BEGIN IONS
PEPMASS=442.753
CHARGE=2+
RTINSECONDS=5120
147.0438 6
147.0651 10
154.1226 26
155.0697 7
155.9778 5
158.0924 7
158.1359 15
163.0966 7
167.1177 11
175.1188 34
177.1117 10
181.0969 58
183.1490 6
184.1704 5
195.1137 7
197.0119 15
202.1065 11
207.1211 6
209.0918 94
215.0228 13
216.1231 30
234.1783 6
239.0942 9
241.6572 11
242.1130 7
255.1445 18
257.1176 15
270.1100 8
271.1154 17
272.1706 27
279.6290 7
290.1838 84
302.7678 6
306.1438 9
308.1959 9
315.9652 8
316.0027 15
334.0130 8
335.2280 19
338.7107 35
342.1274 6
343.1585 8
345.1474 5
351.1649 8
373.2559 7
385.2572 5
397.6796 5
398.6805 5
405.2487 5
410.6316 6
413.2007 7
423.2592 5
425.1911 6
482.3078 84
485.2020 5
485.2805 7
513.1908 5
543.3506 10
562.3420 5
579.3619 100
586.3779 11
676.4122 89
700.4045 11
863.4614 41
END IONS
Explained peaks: 579.3619: y(5), 209.0918: b(2), 676.4122: y(6), 482.3078: y(4), 290.1838: y(5)++, 181.0969: a(2), 338.7107: y(6)++, 175.1188: y(1), 272.1706: y(2), 255.1445: y(2)-NH3, 241.6572: y(4)++, 167.1177: internal PP-CO, 306.1438: b(3), 308.1959: internal PPL, 158.0924: y(1)-NH3, 195.1137: internal PP, 385.2572: y(3), 405.2487: internal PPPL
Best candidate: (-17.03)-QPPPPLPR
P(correct): 99%
Chemical formula: C42H65N11O10; Intensity explained: 60%; Bond coverage: 6 of 7; Measured neutral mass: 883.491 Da

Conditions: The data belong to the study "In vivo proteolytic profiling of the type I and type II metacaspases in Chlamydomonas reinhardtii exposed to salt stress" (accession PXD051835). The material is from Chlamydomonas reinhardtii. The study maps in vivo protease substrates of the two metacaspases (type I and type II) of the green alga Chlamydomonas reinhardtii under standard conditions and salt stress. Wild type and each metacaspase mutant were differentially labelled at protein N-termini, mixed 1:1, and N-terminal peptides enriched, giving four mixed samples (two mutants by two conditions). The sample: material: cells; extract: N-terminal peptides enriched by strong cation exchange; mix: wild type (light label) and metacaspase mutant (heavy label). The protease here was trypsin. Instrument and fragmentation method: Q Exactive HF, HCD.